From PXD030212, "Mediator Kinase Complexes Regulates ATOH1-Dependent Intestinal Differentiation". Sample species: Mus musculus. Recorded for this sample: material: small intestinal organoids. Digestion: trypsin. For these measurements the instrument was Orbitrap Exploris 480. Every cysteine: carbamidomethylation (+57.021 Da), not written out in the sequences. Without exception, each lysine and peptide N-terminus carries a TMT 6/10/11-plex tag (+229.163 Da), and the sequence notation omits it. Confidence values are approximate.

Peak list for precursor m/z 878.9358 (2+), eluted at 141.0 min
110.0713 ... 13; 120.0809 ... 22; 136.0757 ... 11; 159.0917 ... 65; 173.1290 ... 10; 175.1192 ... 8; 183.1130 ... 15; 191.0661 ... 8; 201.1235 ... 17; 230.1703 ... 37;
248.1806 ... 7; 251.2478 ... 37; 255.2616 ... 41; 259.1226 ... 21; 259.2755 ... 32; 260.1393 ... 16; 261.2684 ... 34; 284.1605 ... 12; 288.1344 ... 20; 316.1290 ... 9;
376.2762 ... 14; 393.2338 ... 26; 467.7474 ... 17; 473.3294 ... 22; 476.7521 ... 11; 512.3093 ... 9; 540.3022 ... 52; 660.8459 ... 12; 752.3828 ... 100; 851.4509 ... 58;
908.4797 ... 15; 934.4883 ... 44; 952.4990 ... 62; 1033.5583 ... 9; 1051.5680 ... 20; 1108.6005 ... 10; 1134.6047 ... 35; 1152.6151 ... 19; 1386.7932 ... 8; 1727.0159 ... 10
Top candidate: YFPDVTVTWEVDG
Probability correct: 0.99
PTMs: only the fixed ones
Formula: C80[13C]4H118N15[15N]O25
Precursor error: +0.7 ppm
Matched intensity: 67%
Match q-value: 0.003
Measured neutral mass: 1755.857 Da
Termini: one end was not made by the enzyme
Interpreted peaks: 120.0809 = imm. F | 136.0757 = imm. Y | 159.0917 = imm. W | 173.1290 = VT-CO internal | 183.1130 = VT-H2O internal | 191.0661 = y2 | 201.1235 = VT internal | 230.1703 = whole tag | 260.1393 = TW-CO internal | 288.1344 = TW internal | 316.1290 = WE internal | 393.2338 = b1 | 512.3093 = a2 | 540.3022 = b2 | 752.3828 = b4 | 851.4509 = b5 | 934.4883 = b6-H2O | 952.4990 = b6 | 1033.5583 = b7-H2O | 1051.5680 = b7 | 1134.6047 = b8-H2O | 1152.6151 = b8